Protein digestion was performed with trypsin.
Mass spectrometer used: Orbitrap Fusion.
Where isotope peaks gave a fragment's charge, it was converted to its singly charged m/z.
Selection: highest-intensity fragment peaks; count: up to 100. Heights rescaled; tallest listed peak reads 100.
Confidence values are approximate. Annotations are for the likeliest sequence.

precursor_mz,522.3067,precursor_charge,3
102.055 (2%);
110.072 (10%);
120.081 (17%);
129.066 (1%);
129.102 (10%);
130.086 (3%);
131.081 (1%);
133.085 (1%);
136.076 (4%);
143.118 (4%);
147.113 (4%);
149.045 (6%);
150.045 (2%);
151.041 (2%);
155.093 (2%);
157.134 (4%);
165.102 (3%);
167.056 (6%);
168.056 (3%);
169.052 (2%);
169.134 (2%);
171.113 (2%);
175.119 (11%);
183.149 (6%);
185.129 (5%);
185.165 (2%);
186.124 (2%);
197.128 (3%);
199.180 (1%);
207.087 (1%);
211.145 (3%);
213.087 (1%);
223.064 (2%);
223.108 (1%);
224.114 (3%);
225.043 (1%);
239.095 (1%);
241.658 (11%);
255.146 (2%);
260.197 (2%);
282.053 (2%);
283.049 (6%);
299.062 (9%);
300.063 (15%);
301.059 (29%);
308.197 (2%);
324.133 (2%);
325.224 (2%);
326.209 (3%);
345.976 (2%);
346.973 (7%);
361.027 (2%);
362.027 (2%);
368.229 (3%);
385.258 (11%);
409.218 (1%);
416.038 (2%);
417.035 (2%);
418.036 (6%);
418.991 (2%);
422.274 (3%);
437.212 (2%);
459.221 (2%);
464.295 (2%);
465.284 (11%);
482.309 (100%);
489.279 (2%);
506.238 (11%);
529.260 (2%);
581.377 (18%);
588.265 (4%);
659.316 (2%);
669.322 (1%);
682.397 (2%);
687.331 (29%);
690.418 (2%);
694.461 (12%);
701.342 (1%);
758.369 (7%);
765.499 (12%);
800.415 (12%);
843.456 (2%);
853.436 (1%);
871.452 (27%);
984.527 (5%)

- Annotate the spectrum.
  y4 (482.309), b7 (687.331), b9 (871.452), y5 (581.377), y7 (765.499), y6 (694.461), b8 (800.415), y1 (175.119), y3 (385.258), y4(2+) (241.658), y4-17 (465.284), internal PI-28 (183.149), internal IA (185.129), b6 (588.265), internal IA-28 (157.134), internal PI (211.145), internal VP (197.128), y3-17 (368.229), y4-18 (464.295), internal GK (186.124), internal VP-28 (169.134), b5 (459.221), imm. E (102.055), a9 (843.456), internal PPI (308.197), b7-18 (669.322), a2 (131.081), b9-18 (853.436)

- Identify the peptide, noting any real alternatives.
  ASGKDEVIALVPPIR 99%